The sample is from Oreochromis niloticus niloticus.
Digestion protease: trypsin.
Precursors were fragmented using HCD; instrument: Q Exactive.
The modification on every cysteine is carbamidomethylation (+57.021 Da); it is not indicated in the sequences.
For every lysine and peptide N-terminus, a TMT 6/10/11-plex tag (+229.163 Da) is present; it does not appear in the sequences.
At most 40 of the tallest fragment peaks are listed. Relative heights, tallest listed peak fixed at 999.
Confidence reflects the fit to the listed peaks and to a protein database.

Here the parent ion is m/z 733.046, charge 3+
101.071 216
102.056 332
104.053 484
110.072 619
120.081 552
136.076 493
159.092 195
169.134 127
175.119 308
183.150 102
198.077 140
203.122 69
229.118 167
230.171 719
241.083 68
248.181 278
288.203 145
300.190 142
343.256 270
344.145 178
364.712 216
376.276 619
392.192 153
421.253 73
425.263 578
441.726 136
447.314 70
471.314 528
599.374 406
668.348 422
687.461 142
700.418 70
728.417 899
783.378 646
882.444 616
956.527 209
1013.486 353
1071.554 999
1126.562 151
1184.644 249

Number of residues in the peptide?
It has 16 residues.

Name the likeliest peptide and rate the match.
LQQELDDLMVDQDHLR 99%

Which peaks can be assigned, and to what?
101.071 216 imm(Q)
102.056 332 imm(E)
104.053 484 imm(M)
110.072 619 imm(H)
120.081 552 ?
136.076 493 ?
159.092 195 ?
169.134 127 ?
175.119 308 y_1
183.150 102 ?
198.077 140 ?
203.122 69 ?
229.118 167 internal-LD
230.171 719 whole tag
241.083 68 ?
248.181 278 ?
288.203 145 y_2
300.190 142 ?
343.256 270 b_1
344.145 178 internal-LDD
364.712 216 ?
376.276 619 ?
392.192 153 y_6^2
421.253 73 ?
425.263 578 y_3
441.726 136 y_7^2
447.314 70 ?
471.314 528 b_2
599.374 406 b_3
668.348 422 y_5
687.461 142 ?
700.418 70 a_4
728.417 899 b_4
783.378 646 y_6
882.444 616 y_7
956.527 209 b_6
1013.486 353 y_8
1071.554 999 b_7
1126.562 151 y_9
1184.644 249 b_8